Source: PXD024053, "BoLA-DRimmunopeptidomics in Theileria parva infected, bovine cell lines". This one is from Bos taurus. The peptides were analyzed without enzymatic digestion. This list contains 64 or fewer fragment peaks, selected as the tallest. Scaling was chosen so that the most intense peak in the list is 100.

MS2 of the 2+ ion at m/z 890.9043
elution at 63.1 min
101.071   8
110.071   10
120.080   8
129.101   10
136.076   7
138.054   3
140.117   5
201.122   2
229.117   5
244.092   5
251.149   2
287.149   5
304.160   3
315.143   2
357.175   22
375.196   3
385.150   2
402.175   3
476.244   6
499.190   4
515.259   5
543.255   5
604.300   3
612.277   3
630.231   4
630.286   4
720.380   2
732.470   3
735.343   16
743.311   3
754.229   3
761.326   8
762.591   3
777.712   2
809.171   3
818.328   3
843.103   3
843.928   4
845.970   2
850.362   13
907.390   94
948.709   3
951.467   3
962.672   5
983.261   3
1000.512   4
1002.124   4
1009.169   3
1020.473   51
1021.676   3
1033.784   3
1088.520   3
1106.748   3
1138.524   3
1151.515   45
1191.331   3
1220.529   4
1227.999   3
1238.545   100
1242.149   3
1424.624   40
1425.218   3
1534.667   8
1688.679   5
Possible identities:
* IDQWSMLGDMQTARE [99%]
Modifications: none; Theoretical neutral mass: 1779.7920 Da; Error: +1.1 ppm; Cleavages seen: 12 of 14; Protein match: Kelch-like protein 12 (KLHL12, E1B932); Protein positions: 403-417; Observed mass: 1779.794 Da
Peaks accounted for: immonium Q 101.071; a2 201.122; b2 229.117; DQ internal 244.092; QW-CO internal 287.149; y2 304.160; QW internal 315.143; b3 357.175; y3 375.196; QWS internal 402.175; y4 476.244; a4 515.259; b4 543.255; y5 604.300; b5-H2O 612.277; b5 630.286; y6 735.343; b6-H2O 743.311; b6 761.326; y7 850.362; y8 907.390; y9 1020.473; y10 1151.515; y11-H2O 1220.529; y11 1238.545; y12 1424.624; y13-H2O 1534.667